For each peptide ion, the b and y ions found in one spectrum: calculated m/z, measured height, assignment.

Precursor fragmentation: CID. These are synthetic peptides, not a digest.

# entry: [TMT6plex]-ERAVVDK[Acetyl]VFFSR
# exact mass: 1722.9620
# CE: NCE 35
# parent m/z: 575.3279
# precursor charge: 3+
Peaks
1039.557/1% y8
940.489/4% y7
899.515/5% b6
825.462/44% y6
784.488/22% b5
731.916/2% b10++
685.419/3% b4
658.382/27% b9++
655.356/11% y5
586.351/3% b3
584.848/5% b8++
569.816/35% y9++
556.288/21% y4
535.314/29% b7++
515.314/1% b2
450.261/100% b6++
413.235/1% y6++
409.219/6% y3
392.748/6% b5++
359.213/2% b1
343.213/6% b4++
293.679/2% b3++
262.151/1% y2
258.161/5% b2++
175.119/2% y1

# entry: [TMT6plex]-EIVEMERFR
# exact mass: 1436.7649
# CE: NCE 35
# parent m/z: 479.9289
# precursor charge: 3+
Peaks
960.491/9% b6
867.414/1% y6
831.448/6% b5
738.372/4% y5
700.408/70% b4
632.334/28% b8++
607.331/6% y4
571.365/43% b3
558.800/38% b7++
540.287/25% y8++
483.745/1% y7++
472.297/44% b2
434.211/9% y6++
369.689/100% y5++
359.213/18% b1
322.187/16% y2
304.169/4% y4++
239.648/27% y3++
175.119/15% y1

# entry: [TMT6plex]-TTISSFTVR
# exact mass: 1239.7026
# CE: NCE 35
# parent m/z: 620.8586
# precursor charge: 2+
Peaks
1066.598/34% b8
967.530/84% b7
910.499/100% y8
866.482/51% b6
809.452/44% y7
719.414/43% b5
696.367/63% y6
632.382/31% b4
609.336/14% y5
545.350/36% b3
522.303/9% y4
432.266/30% b2
405.229/4% y7++
375.235/4% y3
331.218/24% b1
274.187/8% y2
175.119/6% y1

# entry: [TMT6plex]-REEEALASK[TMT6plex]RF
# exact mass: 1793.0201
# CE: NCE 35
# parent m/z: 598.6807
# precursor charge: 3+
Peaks
1028.557/2% b7
1021.636/2% y7
957.520/2% b6
950.598/1% y6
844.436/5% b5
837.514/6% y5
773.399/30% b4
766.477/4% y4
736.927/14% b9++
704.885/32% y10++
679.445/2% y3
644.357/14% b3
640.364/17% y9++
575.843/40% y8++
558.298/6% b8++
515.314/30% b2
514.782/8% b7++
511.321/100% y7++
479.264/12% b6++
475.803/2% y6++
422.722/7% b5++
419.261/2% y5++
387.203/11% b4++
386.271/14% b1
383.742/2% y4++
340.226/1% y3++
322.682/7% b3++
322.187/2% y2
258.161/2% b2++

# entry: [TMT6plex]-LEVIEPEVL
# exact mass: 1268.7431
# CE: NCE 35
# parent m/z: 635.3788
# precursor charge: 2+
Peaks
1039.587/29% b7
813.492/100% b5
699.392/4% y6
684.449/18% b4
586.308/14% y5
571.365/14% b3
457.266/61% y4
231.170/4% y2

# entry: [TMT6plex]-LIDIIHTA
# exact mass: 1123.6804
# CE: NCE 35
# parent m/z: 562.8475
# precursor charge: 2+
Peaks
934.592/5% b6
797.533/84% b5
684.449/18% b4
571.365/35% b3
518.324/100% b7++
467.800/96% b6++
456.338/1% b2
441.246/1% y4
343.254/2% b1
328.162/13% y3
191.103/2% y2

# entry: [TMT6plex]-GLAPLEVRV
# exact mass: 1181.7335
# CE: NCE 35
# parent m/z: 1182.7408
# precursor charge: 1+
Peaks
1065.662/97% b8
909.561/42% b7
896.556/6% y8
810.492/100% b6
783.472/11% y7
712.435/16% y6
681.450/18% b5
615.382/2% y5
568.366/2% b4
502.298/2% y4
471.313/40% b3
400.276/14% b2
373.256/16% y3

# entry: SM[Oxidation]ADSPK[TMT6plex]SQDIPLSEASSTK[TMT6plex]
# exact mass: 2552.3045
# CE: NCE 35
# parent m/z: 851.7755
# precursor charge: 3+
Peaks
1405.683/39% b11
1376.747/5% y11
1292.599/7% b10
1261.720/7% y10
1177.572/2% b9
1160.126/7% y18++
1148.636/91% y9
1124.607/9% y17++
1089.525/18% b19++
1067.094/20% y16++
1051.583/7% y8
1049.513/7% b8
1039.001/23% b18++
1023.578/25% y15++
995.485/34% b17++
975.051/9% y14++
962.481/7% b7
951.969/50% b16++
938.499/32% y7
916.451/32% b15++
808.414/45% b13++
796.422/16% y13++
752.906/7% y12++
751.872/14% b12++
722.425/41% y5
703.345/100% b11++
651.387/66% y4
646.803/14% b10++
631.364/14% y10++
605.224/7% b6
589.290/7% b9++
574.822/70% y9++
564.355/36% y3
525.260/5% b8++
508.171/2% b5
477.323/27% y2
469.753/2% y7++
421.139/5% b4
376.276/27% y1

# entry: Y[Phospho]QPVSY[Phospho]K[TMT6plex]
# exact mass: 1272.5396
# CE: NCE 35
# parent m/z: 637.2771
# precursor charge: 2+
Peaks
902.459/51% y5
898.278/2% b6
805.406/2% y4
706.337/38% y3
655.249/2% b5
619.305/27% y2
568.217/16% b4
515.762/2% y6++
469.148/1% b3
451.733/100% y5++
376.276/9% y1
372.096/21% b2

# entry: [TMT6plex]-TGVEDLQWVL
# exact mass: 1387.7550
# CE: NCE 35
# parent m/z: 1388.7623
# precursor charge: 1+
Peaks
1257.668/100% b9
1158.599/71% b8
972.520/61% b7
844.461/20% b6
731.377/47% b5
616.350/7% b4
487.308/3% b3

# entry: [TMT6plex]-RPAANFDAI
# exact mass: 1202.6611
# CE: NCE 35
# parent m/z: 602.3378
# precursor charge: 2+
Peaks
1072.574/5% b8
1001.537/10% b7
886.510/5% b6
818.404/7% y8
739.441/7% b5
625.398/3% b4
579.277/5% y5
554.361/3% b3
536.790/60% b8++
501.272/100% b7++
465.234/16% y4
443.758/5% b6++
386.271/12% b1
370.224/12% b5++
203.139/2% y2

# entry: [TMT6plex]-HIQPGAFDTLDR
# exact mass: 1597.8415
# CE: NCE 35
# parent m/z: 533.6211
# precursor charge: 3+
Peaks
991.484/19% y9
894.432/2% y8
837.410/4% y7
833.483/2% b6
766.373/11% y6
712.872/3% b11++
619.305/8% y5
608.372/49% b3
560.275/1% y10++
548.293/4% b8++
504.278/7% y4
496.246/100% y9++
490.779/4% b7++
480.313/11% b2
417.245/11% b6++
403.230/3% y3
381.727/11% b5++
367.229/9% b1
353.216/1% b4++
304.690/32% b3++
175.119/1% y1

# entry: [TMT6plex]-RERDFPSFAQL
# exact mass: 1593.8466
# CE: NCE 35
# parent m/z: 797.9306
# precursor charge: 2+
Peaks
1335.701/2% b9
1209.590/9% y10
1080.547/17% y9
933.510/12% b5
924.446/2% y8
809.419/100% y7
786.442/80% b4
732.383/68% b10++
671.415/21% b3
668.354/32% b9++
662.351/26% y6
632.835/10% b8++
605.299/3% y10++
565.298/4% y5
559.301/7% b7++
540.777/3% y9++
515.314/29% b2
478.266/3% y4
467.259/2% b5++
386.271/18% b1
331.198/2% y3
260.160/2% y2